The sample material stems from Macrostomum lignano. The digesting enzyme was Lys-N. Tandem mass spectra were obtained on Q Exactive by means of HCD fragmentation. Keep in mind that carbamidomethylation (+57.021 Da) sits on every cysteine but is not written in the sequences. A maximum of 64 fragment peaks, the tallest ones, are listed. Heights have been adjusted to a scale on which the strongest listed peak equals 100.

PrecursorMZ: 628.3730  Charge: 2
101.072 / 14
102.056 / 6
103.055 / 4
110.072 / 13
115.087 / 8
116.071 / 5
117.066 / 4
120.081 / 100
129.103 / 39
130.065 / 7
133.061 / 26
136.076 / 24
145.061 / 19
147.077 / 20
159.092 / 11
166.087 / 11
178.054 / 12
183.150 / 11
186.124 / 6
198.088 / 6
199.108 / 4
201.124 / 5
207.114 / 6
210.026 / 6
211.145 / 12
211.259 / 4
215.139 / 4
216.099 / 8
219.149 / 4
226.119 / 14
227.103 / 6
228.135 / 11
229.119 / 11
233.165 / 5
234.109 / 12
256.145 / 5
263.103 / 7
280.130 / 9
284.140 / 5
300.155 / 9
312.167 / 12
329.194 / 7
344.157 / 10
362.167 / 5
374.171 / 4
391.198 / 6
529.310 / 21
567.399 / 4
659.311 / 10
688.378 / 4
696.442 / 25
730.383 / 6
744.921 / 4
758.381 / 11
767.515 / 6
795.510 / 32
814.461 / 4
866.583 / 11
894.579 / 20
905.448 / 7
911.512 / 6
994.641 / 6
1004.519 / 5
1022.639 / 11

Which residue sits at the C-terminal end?
Alanine (A)

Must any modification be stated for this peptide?
No reportable modification.

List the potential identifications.
LRAILEVVQSGA
Estimated confidence: confident

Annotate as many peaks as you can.
  147.077 y2
  234.109 y3
  362.167 y4
  567.399 b5
  696.442 b6
  795.510 b7
  894.579 b8
  1022.639 b9
  216.099 y3-H2O
  344.157 y4-H2O
  767.515 a7
  866.583 a8
  994.641 a9
  101.072 immonium Q
  102.056 immonium E

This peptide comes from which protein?
Proteasome subunit alpha type (BOX15_Mlig009629g1, A0A267H5G8), residues 199 to 210 (not unique: other genes encoding it, 1).

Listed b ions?
b5, b6, b7, b8 and b9.

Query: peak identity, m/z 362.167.
The peak at m/z 362.167 is assigned to y4, which represents the last 4 residues (QSGA), charge 1+.